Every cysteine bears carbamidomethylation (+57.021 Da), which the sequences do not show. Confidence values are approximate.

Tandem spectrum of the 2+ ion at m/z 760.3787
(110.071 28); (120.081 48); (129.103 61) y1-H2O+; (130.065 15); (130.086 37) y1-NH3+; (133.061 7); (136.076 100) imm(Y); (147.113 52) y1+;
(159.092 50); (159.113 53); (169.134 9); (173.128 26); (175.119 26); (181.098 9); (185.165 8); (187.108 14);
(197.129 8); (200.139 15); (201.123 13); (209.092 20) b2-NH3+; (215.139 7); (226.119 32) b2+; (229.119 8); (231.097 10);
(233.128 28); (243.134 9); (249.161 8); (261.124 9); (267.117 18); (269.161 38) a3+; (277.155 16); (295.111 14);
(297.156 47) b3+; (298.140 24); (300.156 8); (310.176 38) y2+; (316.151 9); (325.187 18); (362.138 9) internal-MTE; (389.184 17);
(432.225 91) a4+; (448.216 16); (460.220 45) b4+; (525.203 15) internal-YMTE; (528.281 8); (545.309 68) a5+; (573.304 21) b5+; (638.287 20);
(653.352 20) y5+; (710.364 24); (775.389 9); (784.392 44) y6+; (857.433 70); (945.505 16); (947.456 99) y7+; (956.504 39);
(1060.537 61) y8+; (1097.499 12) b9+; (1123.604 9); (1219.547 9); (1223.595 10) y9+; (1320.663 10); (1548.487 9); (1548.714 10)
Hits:
1) KN(-nh3)AYLYMTEIYK - favoured
Observed mass: 1518.743 Da

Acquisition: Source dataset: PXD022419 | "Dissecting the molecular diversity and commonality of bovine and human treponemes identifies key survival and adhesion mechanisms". Recorded for this sample: organism: Treponema phagedenis; material: cell pellet. Cleavage enzyme: trypsin. Instrument used: Q Exactive.